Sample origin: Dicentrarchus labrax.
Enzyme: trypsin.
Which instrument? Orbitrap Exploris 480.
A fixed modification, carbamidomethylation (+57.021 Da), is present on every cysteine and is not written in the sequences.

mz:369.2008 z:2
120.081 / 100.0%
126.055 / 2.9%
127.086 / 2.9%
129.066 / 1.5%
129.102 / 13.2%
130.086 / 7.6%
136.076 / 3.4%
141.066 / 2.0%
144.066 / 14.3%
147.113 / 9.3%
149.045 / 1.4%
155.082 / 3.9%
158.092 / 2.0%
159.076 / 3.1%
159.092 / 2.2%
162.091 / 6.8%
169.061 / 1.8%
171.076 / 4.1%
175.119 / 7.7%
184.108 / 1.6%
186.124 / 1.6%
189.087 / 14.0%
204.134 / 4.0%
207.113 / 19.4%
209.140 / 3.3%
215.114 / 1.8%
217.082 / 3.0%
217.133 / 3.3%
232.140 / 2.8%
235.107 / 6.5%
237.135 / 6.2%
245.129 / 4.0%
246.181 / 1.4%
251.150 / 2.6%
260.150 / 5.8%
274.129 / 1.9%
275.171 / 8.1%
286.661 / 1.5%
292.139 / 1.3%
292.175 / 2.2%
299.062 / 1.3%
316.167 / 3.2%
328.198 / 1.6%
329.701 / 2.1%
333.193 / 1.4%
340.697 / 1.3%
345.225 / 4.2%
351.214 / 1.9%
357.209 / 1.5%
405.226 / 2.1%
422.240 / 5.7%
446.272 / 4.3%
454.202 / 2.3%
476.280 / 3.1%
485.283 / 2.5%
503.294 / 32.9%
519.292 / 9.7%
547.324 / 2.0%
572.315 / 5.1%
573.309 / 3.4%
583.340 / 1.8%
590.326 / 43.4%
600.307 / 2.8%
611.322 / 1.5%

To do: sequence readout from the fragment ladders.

The precursor is at m/z 369.2008, its charge is 2+, and its neutral mass is 736.387 Da.

In the y series, reading runs from the C-terminus and begins at water plus a proton (19.018):
y1 175.119: +156.101 = R
y2 232.140: +57.021 = G
y3 345.225: +113.085 = L/I
y4 446.272: +101.047 = T
y5 503.294: +57.022 = G
y6 590.326: +87.032 = S
Delta (MH+ - last y): 147.07 = F

Matched peptide: FSGTLGR. Calculated mass: 736.387 Da. Note that the steps do not separate L from I.

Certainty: firm, 99%
Annotated peaks:
175.119  y1
232.140  y2
345.225  y3
446.272  y4
503.294  y5
590.326  y6
235.107  b2
158.092  y1-NH3
215.114  y2-NH3
328.198  y3-NH3
485.283  y5-H2O
572.315  y6-H2O
286.661  y6-H2O++
207.113  a2
141.066  internal GT-H2O
159.076  internal GT
120.081  imm(F)